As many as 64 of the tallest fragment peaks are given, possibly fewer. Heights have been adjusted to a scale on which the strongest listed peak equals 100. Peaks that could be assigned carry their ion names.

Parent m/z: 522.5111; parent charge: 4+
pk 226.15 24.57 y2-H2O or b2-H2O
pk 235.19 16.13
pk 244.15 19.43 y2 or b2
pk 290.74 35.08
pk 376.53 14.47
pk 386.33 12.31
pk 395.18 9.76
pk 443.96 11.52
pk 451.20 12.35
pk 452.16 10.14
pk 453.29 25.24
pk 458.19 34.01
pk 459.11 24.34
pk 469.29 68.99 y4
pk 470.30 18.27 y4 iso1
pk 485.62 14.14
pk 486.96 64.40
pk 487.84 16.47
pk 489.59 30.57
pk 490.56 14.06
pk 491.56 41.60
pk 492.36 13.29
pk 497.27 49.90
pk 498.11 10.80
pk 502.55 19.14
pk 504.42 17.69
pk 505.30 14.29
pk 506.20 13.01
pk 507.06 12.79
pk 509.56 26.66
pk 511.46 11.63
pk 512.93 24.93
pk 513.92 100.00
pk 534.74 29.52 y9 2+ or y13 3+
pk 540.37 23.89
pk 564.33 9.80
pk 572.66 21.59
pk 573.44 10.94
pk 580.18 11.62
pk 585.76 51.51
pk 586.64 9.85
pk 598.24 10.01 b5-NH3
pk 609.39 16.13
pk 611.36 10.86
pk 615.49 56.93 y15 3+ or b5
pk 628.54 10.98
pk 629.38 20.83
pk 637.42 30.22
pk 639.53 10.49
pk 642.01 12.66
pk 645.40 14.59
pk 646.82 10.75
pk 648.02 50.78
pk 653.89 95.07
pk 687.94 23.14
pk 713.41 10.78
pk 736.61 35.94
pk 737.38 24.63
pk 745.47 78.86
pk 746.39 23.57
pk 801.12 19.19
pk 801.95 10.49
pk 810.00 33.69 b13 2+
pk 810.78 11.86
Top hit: NEELEQLYQDQEVPKPK
Assignment confidence: probable, 90%
Modifications: none
Chemical formula: C91H143N23O33
Error: -3.1 ppm
Explained intensity: 16%
Source protein: Pyridoxine-5'-phosphate oxidase (PNPO, Q9NVS9)
Position in protein: 188-204
Taxon: Homo sapiens

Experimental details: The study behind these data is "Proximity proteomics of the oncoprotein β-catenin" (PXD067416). The material is from Homo sapiens. Digestion protease: trypsin. Spectra from LTQ Orbitrap Velos, fragmentation method CID. Low-resolution MS/MS; allow 0.5 m/z on fragment masses.